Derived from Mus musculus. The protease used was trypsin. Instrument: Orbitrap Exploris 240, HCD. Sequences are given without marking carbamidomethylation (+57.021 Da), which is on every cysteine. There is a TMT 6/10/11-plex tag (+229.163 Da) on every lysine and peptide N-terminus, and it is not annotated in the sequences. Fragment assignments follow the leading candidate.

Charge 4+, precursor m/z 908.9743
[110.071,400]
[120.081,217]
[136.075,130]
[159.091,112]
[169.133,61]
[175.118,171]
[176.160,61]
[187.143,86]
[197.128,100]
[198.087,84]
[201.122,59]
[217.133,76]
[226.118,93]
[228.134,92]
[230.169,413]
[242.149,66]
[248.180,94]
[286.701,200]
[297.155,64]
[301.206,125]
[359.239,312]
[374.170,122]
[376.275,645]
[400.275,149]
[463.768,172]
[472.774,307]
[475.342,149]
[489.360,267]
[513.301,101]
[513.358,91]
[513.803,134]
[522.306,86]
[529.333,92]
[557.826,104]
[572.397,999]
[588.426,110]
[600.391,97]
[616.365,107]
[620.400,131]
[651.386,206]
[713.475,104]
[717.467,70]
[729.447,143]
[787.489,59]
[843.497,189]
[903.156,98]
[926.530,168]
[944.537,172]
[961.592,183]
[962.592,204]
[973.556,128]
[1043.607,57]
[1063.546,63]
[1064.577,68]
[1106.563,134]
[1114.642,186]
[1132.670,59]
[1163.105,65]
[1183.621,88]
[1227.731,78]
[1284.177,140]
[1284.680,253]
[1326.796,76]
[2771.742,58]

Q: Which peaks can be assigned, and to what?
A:
y1 +K	376.275
y2 +V	475.342
y3 +P	572.397
y3++	286.701
y5 +SQ	787.489
y7 +GE	973.556
b2 +WI	529.333
b3 +S	616.365
b4 +L	729.447
b5 +N	843.497
b6 +T	944.537
b7 +V	1043.607
b8 +A	1114.642
b9 +L	1227.731
b10 +V	1326.796
b6-H2O	926.530
internal-PV-CO	169.133
internal-PV	197.128
internal-IS	201.122
internal-QP	226.118
internal-LN	228.134
immonium H	110.071
immonium Y	136.075
immonium W	159.091
cleaved tag	230.169

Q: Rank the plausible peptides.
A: WISLNTVALVTDNAVYHWSMEGESQPVK
Estimated confidence: 0.99